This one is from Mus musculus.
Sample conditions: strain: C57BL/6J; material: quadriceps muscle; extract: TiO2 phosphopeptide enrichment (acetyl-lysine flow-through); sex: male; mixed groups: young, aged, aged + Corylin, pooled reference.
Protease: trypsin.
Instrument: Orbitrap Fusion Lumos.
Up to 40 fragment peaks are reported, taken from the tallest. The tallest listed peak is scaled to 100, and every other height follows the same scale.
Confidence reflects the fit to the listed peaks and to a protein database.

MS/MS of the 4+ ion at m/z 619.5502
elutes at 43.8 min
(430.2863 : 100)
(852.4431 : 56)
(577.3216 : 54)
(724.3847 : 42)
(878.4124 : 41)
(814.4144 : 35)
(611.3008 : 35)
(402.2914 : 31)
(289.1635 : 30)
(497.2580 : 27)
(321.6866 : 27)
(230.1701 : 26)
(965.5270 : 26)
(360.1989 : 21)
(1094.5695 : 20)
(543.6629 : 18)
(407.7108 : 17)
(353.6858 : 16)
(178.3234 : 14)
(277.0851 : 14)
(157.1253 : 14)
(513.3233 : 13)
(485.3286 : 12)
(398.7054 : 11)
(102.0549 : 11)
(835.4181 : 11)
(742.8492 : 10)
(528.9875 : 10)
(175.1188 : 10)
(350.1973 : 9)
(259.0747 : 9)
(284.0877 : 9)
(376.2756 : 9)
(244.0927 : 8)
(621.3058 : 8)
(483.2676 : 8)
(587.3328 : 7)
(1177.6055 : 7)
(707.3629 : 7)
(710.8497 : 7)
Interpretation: (+229.16)-K(+72.02)M(+15.99)EGDLNEMEIQLNHSNR
Est. probability: 0.40
Other possibilities: none close
Measured neutral mass: 2474.172 Da
Peak labels: 175.12 [y1] | 289.16 [y2] | 621.31 [y10^2+] | 742.85 [y12^2+] | 430.29 [b1] | 577.32 [b2] | 353.69 [b3^2+] | 878.41 [b5] | 513.32 [b2-64] | 814.41 [b5-64] | 402.29 [a1] | 102.05 [imm(E)] | 230.17 [whole tag]